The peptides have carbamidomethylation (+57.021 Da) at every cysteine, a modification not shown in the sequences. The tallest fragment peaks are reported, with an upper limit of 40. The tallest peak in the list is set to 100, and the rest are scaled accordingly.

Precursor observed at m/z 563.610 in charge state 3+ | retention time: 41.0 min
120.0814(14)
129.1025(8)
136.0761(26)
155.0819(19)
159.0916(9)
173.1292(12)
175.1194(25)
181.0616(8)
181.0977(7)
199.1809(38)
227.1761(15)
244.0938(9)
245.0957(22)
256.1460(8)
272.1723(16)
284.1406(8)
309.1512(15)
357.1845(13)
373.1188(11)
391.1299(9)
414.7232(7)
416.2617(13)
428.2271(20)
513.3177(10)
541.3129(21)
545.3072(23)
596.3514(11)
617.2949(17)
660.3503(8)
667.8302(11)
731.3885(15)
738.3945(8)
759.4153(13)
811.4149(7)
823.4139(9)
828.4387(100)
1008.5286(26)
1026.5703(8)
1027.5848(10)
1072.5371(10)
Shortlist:
#1 LLENM[Oxidation]PM[Oxidation]PWEQIR	99%
Formula: C74H117N19O22S2
Matched intensity: 60%
Backbone bonds with an ion: 7 of 12
Protein match: Pre-mRNA-processing-splicing factor 8 (PRPF8, Q6P2Q9)
Protein positions: 102-114
Order taken from the database: E3-M5, P6-M7, Q11-I12
Labelled peaks: y1 = 175.12 | y3 = 416.26 | y4 = 545.31 | y5 = 731.39 | y6 = 828.44 | y6^2+ = 414.72 | y8 = 1072.54 | b2 = 227.18 | b5 = 617.29 | y5-H2O^2+ = 357.18 | y6-NH3 = 811.41 | y8-CH4SO = 1008.53 | a2 = 199.18 | int EN = 244.09 | int M[Oxidation]P = 245.10 | int PW-CO = 256.15 | int PW = 284.14 | int ENM[Oxidation]-H2O = 373.12 | int ENM[Oxidation] = 391.13 | immonium W = 159.09

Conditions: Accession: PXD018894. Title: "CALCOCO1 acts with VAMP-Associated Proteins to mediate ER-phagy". Species: Homo sapiens. The sample: strain: Flp-In T-REx HEK293; material: cell lysate; genotype: stable expression of EGFP-CALCOCO1; treatment: bait: EGFP-CALCOCO1; extract: GFP immunoprecipitate. The proteins underwent trypsin digestion. Recorded with HCD fragmentation (instrument: Q Exactive).